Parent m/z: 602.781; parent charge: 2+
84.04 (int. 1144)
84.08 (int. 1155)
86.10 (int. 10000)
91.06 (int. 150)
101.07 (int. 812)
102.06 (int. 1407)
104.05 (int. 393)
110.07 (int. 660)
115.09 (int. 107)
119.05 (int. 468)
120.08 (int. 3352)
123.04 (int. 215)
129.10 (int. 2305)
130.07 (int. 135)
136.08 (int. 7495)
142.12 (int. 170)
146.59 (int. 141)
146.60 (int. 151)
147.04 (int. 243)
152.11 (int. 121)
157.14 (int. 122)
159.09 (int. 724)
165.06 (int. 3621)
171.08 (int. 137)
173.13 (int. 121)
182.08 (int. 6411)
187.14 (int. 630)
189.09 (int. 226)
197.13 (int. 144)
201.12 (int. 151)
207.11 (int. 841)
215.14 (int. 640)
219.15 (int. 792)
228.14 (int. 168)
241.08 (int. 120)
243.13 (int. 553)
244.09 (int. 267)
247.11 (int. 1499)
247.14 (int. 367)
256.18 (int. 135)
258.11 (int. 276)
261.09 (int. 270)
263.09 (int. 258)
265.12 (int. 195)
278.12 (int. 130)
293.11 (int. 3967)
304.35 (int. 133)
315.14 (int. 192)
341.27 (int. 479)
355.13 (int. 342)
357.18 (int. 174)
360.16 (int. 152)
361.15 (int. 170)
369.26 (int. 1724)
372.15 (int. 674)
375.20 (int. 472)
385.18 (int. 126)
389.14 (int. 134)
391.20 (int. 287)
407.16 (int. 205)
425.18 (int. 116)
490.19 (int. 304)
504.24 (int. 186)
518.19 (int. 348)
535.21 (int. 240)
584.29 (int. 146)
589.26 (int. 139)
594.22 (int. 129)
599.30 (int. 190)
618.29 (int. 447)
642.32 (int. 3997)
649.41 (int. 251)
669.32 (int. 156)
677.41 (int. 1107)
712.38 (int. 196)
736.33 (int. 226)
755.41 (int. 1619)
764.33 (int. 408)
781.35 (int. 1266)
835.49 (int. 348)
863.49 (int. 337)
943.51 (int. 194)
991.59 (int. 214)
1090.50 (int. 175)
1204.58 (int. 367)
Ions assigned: y1 182.08 | b2 247.14 | b3 375.20 | b4 504.24 | b5 618.29 | b6 781.35 | y2-H2O 293.11 | b6-NH3 764.33 | a2 219.15 | int LE-CO 215.14 | int VQ 228.14 | int LE 243.13 | int EN 244.09 | int QE 258.11 | int VQE 357.18 | int QEN 372.15 | int ENY-H2O 389.14 | int ENY 407.16 | int QENY 535.21 | immonium E-H2O 84.04 | immonium L/I 86.10 | immonium Q 101.07 | immonium E 102.06 | immonium F 120.08 | immonium Y 136.08
Putative peptide: FVQENYLEY
Reliability: confident, 98%
Modifications: none
Formula: C57H77N11O18
Calculated monoisotopic mass: 1203.5448 Da
Bond coverage: 6 of 8
Residues the ladder does not order: F1-V2, L7-E8

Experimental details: Sample: Homo sapiens. Conditions of this sample: extract: MHC class I immunoprecipitated peptides. No protease was added before measurement. The peptides were measured on orbitrap.